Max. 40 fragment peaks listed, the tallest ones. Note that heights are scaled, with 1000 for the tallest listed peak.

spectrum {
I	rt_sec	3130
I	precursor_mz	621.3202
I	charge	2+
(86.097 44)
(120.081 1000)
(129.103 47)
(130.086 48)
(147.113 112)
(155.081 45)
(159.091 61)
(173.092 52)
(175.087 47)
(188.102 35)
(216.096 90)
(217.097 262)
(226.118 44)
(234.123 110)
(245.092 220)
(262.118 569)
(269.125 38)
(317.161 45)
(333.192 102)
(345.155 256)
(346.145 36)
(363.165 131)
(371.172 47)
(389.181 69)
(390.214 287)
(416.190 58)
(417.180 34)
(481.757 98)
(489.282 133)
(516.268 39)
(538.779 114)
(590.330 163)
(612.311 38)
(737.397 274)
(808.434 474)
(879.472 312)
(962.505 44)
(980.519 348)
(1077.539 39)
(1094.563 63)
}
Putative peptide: FNTAAFTVGWK
ID confidence: near certain
Monoisotopic mass: 1240.6241 Da
Precursor mass error: +1.4 ppm
Share of listed intensity explained: 89%
Cleavages seen: 10 of 10
Observed mass: 1240.626 Da
Residues the ladder does not order: none
Annotated peaks:
* 120.081 = immonium F
* 262.118 = b2
* 808.434 = y7
* 980.519 = y9
* 879.472 = y8
* 390.214 = y3
* 737.397 = y6
* 345.155 = b3-H2O
* 245.092 = b2-NH3
* 590.330 = y5
* 489.282 = y4
* 363.165 = b3
* 538.779 = y10-H2O++
* 147.113 = y1
* 234.123 = a2
* 333.192 = y2
* 481.757 = y9-H2O++
* 216.096 = internal-NT
* 1094.563 = y10
* 159.091 = immonium W
* 416.190 = b4-H2O
* 173.092 = internal-TA
* 130.086 = y1-NH3
* 129.103 = y1-H2O
* 155.081 = internal-TA-H2O
* 962.505 = y9-H2O
* 1077.539 = y10-NH3
* 612.311 = parent-H2O++
* 188.102 = internal-NT-CO
* 417.180 = b4-NH3

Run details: Source species: Psylliodes chrysocephalus. Sample conditions: material: whole body, adult females (pool of 4). Enzyme used for proteolysis: trypsin. Instrument = Q Exactive; fragmentation = HCD.